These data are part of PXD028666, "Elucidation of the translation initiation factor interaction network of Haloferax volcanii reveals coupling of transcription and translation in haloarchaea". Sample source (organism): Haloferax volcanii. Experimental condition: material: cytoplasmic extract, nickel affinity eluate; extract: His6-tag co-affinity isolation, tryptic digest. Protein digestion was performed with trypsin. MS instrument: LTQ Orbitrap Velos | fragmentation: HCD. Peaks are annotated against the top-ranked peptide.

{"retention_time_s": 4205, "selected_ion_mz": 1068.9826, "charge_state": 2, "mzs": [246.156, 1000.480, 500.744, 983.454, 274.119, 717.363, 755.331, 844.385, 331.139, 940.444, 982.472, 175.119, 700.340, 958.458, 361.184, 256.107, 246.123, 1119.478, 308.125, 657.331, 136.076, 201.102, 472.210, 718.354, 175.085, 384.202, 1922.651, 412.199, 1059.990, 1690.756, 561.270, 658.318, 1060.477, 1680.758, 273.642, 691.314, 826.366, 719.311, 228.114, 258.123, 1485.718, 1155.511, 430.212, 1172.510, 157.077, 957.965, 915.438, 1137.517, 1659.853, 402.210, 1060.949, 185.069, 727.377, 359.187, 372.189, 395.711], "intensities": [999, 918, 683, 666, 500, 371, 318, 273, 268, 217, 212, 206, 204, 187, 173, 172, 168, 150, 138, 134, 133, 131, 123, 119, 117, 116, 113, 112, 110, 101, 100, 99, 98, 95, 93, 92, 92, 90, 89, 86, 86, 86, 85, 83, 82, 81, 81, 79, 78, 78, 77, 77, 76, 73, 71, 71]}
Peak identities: 136.076 -> Imm-Y, 175.085 -> a1+, 175.119 -> y1+, 246.123 -> a2+, 246.156 -> y2+, 256.107 -> b2-H2O+, 274.119 -> b2+, 308.125 -> int SGY, 331.139 -> b3+, 361.184 -> y3+, 412.199 -> b4-H2O+, 430.212 -> b4+, 700.340 -> y6-NH3+, 717.363 -> y6+, 719.311 -> b7-H2O+, 982.472 -> y9-H2O+, 983.454 -> y9-NH3+, 1000.480 -> y9+, 1060.477 -> p-NH3++, 1119.478 -> b11-H2O+, 1155.511 -> y11-NH3+
Candidate: W[+15.9949]AGVSGYVEGDPADAERDAR (uncertain)